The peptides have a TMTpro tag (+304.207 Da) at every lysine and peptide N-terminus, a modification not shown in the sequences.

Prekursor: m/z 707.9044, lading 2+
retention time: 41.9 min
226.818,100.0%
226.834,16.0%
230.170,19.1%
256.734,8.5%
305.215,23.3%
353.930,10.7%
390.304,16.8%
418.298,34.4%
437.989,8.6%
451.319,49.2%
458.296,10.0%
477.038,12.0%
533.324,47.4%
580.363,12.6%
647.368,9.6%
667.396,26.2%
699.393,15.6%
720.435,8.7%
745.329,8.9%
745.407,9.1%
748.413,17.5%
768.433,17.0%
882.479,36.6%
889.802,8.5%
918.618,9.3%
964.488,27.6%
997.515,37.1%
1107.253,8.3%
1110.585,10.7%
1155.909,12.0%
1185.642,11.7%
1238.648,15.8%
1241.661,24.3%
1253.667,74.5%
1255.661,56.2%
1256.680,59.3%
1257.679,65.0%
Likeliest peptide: IN[Deamidated]NTSEK
Conf.: 0.99
Chemical formula: C48[13C]14H105N11[15N]4O21 | Calculated monoisotopic mass: 1413.7961 Da | Bonds covered: 6 of 6 | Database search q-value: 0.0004 | From protein: NADH dehydrogenase I chain G (nuoG, Q6MIR8) | Position in protein: 50-56 | Species: Bdellovibrio bacteriovorus
Peak identities:
451.319 y1
580.363 y2
667.396 y3
768.433 y4
882.479 y5
997.515 y6
418.298 b1
533.324 b2
647.368 b3
748.413 b4
964.488 b6
390.304 a1
699.393 prec-NH3^2
305.215 tag ion

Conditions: Enzyme used for proteolysis: trypsin. MS/MS acquired on Orbitrap Fusion Lumos.